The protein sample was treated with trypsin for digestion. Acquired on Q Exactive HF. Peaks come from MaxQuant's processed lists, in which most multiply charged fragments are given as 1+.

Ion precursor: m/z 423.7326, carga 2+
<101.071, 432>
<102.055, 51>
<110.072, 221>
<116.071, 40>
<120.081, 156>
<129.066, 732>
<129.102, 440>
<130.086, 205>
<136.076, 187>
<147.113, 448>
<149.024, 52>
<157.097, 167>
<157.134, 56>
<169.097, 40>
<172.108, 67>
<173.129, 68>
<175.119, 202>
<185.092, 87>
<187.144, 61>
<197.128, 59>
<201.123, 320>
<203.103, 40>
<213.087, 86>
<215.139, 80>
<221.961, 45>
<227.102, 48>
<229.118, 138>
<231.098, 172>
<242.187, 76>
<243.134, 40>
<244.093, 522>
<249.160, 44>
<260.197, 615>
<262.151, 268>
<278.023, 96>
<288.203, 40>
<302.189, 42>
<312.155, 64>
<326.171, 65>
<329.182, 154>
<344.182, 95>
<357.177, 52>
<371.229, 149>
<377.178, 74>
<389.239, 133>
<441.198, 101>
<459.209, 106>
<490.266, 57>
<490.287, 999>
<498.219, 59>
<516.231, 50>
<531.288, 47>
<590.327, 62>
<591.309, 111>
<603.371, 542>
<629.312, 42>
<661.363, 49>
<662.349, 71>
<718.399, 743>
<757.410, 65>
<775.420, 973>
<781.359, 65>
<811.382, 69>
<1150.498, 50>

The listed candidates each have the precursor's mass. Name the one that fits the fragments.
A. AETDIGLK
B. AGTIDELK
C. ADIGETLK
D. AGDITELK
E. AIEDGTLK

Candidate D, AGDITELK. b and y ions matched in the spectrum: 3 for A, 6 for B, 5 for C, 11 for D and 4 for E.

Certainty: almost certain
Fragment assignments:
147.113: y1
260.197: y2
389.239: y3
490.287: y4
603.371: y5
302.189: y5++
718.399: y6
775.420: y7
129.066: b2
244.093: b3
357.177: b4
129.102: y1-H2O
130.086: y1-NH3
242.187: y2-H2O
371.229: y3-H2O
757.410: y7-H2O
101.071: a2
329.182: a4
187.144: internal IT-CO
197.128: internal IT-H2O
201.123: internal DI-CO
203.103: internal TE-CO
213.087: internal TE-H2O
215.139: internal IT
229.118: internal DI
231.098: internal TE
243.134: internal EL
326.171: internal ITE-H2O
344.182: internal ITE
459.209: internal DITE
102.055: immonium E